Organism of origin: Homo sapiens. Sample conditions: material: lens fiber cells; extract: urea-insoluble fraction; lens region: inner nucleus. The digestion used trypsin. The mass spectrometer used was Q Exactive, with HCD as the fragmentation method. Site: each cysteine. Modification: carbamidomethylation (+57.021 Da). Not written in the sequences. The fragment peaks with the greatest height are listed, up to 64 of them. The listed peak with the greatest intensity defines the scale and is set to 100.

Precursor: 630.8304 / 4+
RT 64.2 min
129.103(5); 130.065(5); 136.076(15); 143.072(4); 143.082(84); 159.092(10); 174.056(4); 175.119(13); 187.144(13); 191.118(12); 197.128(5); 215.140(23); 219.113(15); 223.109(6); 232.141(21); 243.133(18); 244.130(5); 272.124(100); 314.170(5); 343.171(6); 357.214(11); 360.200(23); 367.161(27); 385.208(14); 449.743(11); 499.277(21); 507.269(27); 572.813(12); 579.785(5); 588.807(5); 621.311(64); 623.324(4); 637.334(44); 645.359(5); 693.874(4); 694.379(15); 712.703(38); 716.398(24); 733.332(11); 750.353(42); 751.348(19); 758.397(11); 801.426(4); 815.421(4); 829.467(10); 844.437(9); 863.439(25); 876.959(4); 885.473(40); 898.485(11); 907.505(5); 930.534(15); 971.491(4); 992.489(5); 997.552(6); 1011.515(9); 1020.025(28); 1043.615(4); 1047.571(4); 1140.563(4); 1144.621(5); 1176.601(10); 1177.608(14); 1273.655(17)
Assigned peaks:
175.12,y1
232.14,y2
360.20,y3
507.27,y4
621.31,y5
750.35,y6
863.44,y7
992.49,y8
885.47,y14(2+)
971.49,y16(2+)
1020.03,y17(2+)
712.70,y18(3+)
143.08,b2
272.12,b3
385.21,b4
343.17,y3-17
733.33,y6-17
1011.52,y17-17(2+)
244.13,a3
357.21,a4
215.14,internal EL-28
243.13,internal EL
314.17,internal AEL
367.16,internal PPGN(deam)
136.08,imm. Y
Candidates, best first:
  AAELPPGN(deam)YRLVVFELENFQGR | high, 98%
Modified residues: deamidation on N8; Calculated monoisotopic mass: 2519.2809 Da; Precursor error: +4.6 ppm; Backbone bonds with an ion: 14 of 21; From protein: Beta-crystallin B1 (CRYBB1, P53674); Location: 51-72; Measured neutral mass: 2519.292 Da; Order not fixed by the main ion series: G7-N8, Y9-F14